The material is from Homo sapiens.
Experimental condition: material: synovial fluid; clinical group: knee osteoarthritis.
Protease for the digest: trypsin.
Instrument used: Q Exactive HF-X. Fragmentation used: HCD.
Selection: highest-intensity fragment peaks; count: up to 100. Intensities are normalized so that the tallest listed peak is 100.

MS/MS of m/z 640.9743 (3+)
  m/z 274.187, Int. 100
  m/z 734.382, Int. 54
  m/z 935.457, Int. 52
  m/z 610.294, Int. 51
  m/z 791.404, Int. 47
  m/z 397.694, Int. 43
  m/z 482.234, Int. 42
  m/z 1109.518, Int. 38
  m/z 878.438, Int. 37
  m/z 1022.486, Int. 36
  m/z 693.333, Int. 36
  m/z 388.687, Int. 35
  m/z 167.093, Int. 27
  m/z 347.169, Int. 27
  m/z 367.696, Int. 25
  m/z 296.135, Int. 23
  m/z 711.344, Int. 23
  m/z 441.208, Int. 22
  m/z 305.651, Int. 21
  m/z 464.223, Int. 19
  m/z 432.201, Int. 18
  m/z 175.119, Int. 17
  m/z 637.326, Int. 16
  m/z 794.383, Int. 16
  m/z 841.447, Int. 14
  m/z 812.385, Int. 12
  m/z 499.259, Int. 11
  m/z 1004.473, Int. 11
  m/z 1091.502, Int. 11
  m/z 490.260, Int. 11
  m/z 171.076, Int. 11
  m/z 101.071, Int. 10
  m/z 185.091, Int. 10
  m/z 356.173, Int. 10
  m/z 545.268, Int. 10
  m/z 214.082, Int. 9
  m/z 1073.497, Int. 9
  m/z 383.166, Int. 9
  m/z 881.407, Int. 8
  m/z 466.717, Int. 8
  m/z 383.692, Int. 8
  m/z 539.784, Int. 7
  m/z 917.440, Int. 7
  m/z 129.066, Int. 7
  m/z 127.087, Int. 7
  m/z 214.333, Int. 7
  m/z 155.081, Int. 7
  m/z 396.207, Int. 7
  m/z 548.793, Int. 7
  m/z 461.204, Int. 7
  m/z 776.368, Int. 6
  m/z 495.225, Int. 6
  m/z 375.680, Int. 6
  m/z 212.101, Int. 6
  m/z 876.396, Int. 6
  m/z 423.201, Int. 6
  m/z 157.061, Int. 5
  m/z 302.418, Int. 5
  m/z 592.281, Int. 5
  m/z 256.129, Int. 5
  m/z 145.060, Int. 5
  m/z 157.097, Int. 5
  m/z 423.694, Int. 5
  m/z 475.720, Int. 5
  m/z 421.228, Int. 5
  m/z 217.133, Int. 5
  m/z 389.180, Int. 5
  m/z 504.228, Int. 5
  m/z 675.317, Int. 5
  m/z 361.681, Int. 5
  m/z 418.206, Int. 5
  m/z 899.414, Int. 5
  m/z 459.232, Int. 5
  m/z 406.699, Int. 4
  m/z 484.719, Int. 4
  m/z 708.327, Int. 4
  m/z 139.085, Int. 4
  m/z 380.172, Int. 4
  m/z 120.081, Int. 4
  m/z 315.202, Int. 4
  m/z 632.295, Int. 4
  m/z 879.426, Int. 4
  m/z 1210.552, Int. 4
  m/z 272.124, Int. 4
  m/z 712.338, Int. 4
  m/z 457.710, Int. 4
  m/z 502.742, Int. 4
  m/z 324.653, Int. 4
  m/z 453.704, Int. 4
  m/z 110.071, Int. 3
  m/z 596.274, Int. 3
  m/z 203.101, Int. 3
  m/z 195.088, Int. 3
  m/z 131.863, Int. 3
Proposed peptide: H[+57.0215]TSVQTTSSGSGPFTDVR, probability 65%; or [+57.0215]-HTSVQTTSSGSGPFTDVR, probability 25%
Too few site-determining ions to place the modification firmly.
Species: Homo sapiens
Precursor neutral mass: 1919.901 Da
Peak annotations (top candidate): y1 (175.119) | y2 (274.187) | y4 (490.260) | y5 (637.326) | y6 (734.382) | y6 2+ (367.696) | y7 (791.404) | y7 2+ (396.207) | y8 (878.438) | y9 (935.457) | y10 (1022.486) | y11 (1109.518) | y12 (1210.552) | b2 (296.135) | b3 (383.166) | b4 (482.234) | b5 (610.294) | b5 2+ (305.651) | b6 (711.344) | b6 2+ (356.173) | b7 (812.385) | b7 2+ (406.699) | b8 (899.414) | y9-H2O (917.440) | y9-H2O 2+ (459.232) | y10-H2O (1004.473) | y10-H2O 2+ (502.742) | y11-H2O (1091.502) | b4-H2O (464.223) | b5-H2O (592.281) | b6-H2O (693.333) | b6-H2O 2+ (347.169) | b7-H2O (794.383) | b7-H2O 2+ (397.694) | b8-H2O (881.407) | b8-H2O 2+ (441.208) | b9-H2O 2+ (484.719) | a1 (167.093) | int GP-CO (127.087) | int SG (145.060) | int GP (155.081) | int TT-H2O (185.091) | int TT (203.101) | int SGPF (389.180) | int PFTD (461.204) | immonium Q (101.071) | immonium H (110.071) | immonium F (120.081)